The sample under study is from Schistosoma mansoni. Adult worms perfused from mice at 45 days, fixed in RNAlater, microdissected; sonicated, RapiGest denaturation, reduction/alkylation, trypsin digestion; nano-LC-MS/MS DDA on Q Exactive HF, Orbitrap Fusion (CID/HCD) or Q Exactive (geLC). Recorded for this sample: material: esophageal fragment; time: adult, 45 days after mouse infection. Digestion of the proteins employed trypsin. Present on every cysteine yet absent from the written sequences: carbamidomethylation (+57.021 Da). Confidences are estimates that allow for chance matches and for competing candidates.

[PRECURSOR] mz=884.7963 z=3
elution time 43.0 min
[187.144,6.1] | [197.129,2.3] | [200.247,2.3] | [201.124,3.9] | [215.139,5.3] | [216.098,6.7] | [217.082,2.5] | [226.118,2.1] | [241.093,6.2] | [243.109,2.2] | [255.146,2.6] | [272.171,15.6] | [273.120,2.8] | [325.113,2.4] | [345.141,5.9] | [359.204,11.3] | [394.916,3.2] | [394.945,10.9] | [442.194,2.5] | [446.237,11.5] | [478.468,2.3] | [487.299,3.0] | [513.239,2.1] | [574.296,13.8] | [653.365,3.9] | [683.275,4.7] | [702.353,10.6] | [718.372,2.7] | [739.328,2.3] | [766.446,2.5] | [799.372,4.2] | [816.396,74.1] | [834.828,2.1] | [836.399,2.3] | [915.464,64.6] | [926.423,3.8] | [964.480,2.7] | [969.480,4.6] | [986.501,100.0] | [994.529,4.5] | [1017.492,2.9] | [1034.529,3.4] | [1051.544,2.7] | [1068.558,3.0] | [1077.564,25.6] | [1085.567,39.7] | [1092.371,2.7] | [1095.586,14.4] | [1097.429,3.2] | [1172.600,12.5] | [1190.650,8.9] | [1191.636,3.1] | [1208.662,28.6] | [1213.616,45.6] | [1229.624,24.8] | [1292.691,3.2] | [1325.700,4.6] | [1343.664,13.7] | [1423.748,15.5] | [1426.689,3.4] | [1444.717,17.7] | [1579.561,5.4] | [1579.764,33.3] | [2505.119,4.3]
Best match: LTSTIHLNNTITNGSVAVNQQSSPR
ID confidence: 99%
Could also be: none
Modifications: none | Chemical formula: C110H186N36O40 | Monoisotopic mass: 2651.3627 Da | Explained intensity: 76% | Cleavages seen: 18 of 24 | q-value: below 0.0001 | Species: Schistosoma mansoni | Residues the ladder does not order: L1-T2, S3-H6, P24-R25
Explained peaks: 986.50 y9, 816.40 y7, 915.46 y8, 1085.57 y10, 1208.66 b11, 1077.56 b10-H2O, 1229.62 y12, 1444.72 y14, 272.17 y2, 1423.75 b13, 1095.59 b10, 574.30 y5, 1343.66 y13, 1172.60 y11, 446.24 y4, 359.20 y3, 702.35 y6, 1190.65 b11-H2O, 216.10 internal NT, 187.14 a2, 215.14 b2, 969.48 y9-NH3, 994.53 b9, 799.37 y7-NH3, 653.37 b6, 1426.69 y14-H2O, 1292.69 b12-NH3, 1191.64 b11-NH3, 273.12 internal TNG, 255.15 y2-NH3, 766.45 b7, 197.13 b2-H2O, 243.11 internal NQ
Another precursor seems to contribute: SEQPIPVDQTADQIAR (2+), giving 217.08 b2, 345.14 b3, 442.19 b4, 487.30 y4, 1017.49 y9, 1213.62 y11